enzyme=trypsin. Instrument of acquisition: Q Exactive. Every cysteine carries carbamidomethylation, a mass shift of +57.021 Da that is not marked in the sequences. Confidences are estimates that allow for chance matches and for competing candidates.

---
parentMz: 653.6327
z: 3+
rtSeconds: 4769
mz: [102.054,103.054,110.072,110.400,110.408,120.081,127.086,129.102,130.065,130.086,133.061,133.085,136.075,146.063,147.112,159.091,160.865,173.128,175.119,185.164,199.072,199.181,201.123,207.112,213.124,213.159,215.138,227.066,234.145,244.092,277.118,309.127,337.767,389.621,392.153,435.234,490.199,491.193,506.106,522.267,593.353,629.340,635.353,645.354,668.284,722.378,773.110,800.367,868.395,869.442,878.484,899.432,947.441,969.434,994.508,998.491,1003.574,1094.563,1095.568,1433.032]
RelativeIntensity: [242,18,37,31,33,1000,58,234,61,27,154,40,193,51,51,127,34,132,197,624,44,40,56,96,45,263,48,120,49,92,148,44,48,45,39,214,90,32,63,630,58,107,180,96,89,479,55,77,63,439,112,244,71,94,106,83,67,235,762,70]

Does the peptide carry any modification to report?
Yes: oxidation on M1.

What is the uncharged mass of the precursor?
1957.876 Da. Working: subtract the proton mass 1.00728 from the m/z, then multiply by 3.

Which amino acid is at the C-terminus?
The residue is arginine (R).

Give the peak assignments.
175.119 -> y1, 435.234 -> y3, 522.267 -> y4, 635.353 -> y5, 722.378 -> y6, 869.442 -> y7, 998.491 -> y8, 490.199 -> b4, 173.128 -> internal SI-CO, 201.123 -> internal SI, 244.092 -> internal NE, 277.118 -> internal EF, 102.054 -> Imm-E, 120.081 -> Imm-F, 136.075 -> Imm-Y, 159.091 -> Imm-W

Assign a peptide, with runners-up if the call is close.
* M(ox)VNEWEGVEFSISPYR (prob. 90%)

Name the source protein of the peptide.
Dynein axonemal heavy chain 7 (Dhc36C, A0A6H2EJG3), residues 897 to 912.

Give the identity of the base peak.
It is Imm-F at m/z 120.081: the immonium ion of phenylalanine.

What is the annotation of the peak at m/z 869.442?
The ion y7 gives the peak at m/z 869.442; it corresponds to the last 7 residues (FSISPYR), charge 1+.

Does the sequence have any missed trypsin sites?
No missed cleavages.